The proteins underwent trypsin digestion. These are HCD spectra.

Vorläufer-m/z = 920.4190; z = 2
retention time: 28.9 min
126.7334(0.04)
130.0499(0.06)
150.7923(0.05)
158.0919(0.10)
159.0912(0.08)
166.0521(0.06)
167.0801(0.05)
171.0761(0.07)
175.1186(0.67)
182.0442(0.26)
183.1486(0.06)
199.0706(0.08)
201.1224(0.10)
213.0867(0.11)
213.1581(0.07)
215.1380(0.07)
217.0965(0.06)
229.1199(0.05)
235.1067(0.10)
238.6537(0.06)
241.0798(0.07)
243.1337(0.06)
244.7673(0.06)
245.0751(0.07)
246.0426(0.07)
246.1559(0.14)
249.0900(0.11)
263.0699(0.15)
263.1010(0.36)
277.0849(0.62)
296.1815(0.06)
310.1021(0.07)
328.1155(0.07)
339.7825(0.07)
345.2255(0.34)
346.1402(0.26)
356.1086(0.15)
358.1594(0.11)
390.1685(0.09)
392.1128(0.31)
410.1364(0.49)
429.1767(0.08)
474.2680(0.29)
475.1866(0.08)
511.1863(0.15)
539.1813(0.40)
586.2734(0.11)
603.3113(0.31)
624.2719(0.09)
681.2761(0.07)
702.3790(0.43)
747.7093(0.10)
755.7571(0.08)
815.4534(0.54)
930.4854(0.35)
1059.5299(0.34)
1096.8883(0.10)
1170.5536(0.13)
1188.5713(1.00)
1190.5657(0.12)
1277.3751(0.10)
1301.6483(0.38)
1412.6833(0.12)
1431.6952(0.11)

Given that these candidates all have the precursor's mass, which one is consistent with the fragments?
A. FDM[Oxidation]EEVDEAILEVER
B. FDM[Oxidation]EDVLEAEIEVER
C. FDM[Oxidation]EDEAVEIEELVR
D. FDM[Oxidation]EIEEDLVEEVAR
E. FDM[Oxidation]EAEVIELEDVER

D (FDM[Oxidation]EIEEDLVEEVAR). How many b and y ions match? 5 for A, 5 for B, 5 for C, 14 for D and 5 for E.

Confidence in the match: 99%
Peak assignments: 158.0919 is y1-NH3 | 175.1186 is y1 | 201.1224 is int(DL-CO) | 213.1581 is int(LV) | 215.1380 is int(EI-CO) | 229.1199 is int(DL) | 235.1067 is a2 | 243.1337 is int(EI) | 245.0751 is int(ED) | 246.1559 is y2 | 249.0900 is int(M[Oxidation]E-CO) | 263.0699 is int(DM[Oxidation]) | 263.1010 is b2 | 277.0849 is int(M[Oxidation]E) | 345.2255 is y3 | 346.1402 is b3-CH4SO | 358.1594 is int(EDL) | 390.1685 is int(M[Oxidation]EI) | 392.1128 is int(DM[Oxidation]E) | 410.1364 is b3 | 474.2680 is y4 | 511.1863 is a4 | 539.1813 is b4 | 586.2734 is y5-NH3 | 603.3113 is y5 | 702.3790 is y6 | 815.4534 is y7 | 930.4854 is y8 | 1059.5299 is y9 | 1170.5536 is y10-H2O | 1188.5713 is y10 | 1301.6483 is y11 | 1412.6833 is y12-H2O